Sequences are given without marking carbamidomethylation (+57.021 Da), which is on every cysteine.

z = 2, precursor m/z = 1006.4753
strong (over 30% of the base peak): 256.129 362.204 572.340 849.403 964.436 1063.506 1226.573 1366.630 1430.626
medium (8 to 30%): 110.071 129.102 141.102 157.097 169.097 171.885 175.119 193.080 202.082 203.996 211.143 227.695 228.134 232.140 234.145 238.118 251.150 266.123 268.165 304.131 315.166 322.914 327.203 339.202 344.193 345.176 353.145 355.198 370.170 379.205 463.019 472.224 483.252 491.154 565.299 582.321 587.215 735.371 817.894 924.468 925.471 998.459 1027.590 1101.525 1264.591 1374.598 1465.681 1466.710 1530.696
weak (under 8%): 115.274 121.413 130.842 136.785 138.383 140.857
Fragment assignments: y2 +SK 234.145 | y3 +Q 362.204 | y5 +PI 572.340 | y6 +M(+31.99) 735.371 | y8 +DN 964.436 | y9 +V 1063.506 | y10 +Y 1226.573 | y12 +GM(+15.99) 1430.626 | b2 +IN 228.134 | b3 +S 315.166 | b5 +PA 483.252 | b6 +V 582.321 | y1-H2O 129.102 | y3-H2O 344.193 | y3-NH3 345.176 | y12-CH4SO 1366.630 | b6-NH3 565.299 | int(PA-CO) 141.102 | int(VG) 157.097 | int(PA) 169.097 | int(NS) 202.082 | int(PI) 211.143 | int(SPA-H2O) 238.118 | int(SPA) 256.129 | int(PAV) 268.165 | int(VGM(+15.99)) 304.131 | int(PIQ) 339.202 | int(SPAV) 355.198 | int(NSPA) 370.170 | int(PAVGM(+15.99)) 472.224
Peptide matches:
1) INSPAVGM(+15.99)YVDNM(+31.99)PIQSK, 0.90
Calculated mass: 2010.9391 Da
Intensity explained: 61%
Precursor neutral mass: 2010.936 Da
Stretches of unproven order: I1-N2, P4-A5, G7-M8, D11-N12, P14-I15, S17-K18

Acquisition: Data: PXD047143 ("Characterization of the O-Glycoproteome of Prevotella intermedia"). Species sampled: Prevotella intermedia ATCC 25611 = DSM 20706. The sample: strain: ATCC 25611. Digestion of the proteins employed trypsin. The experiment used Orbitrap Fusion Lumos as its mass spectrometer.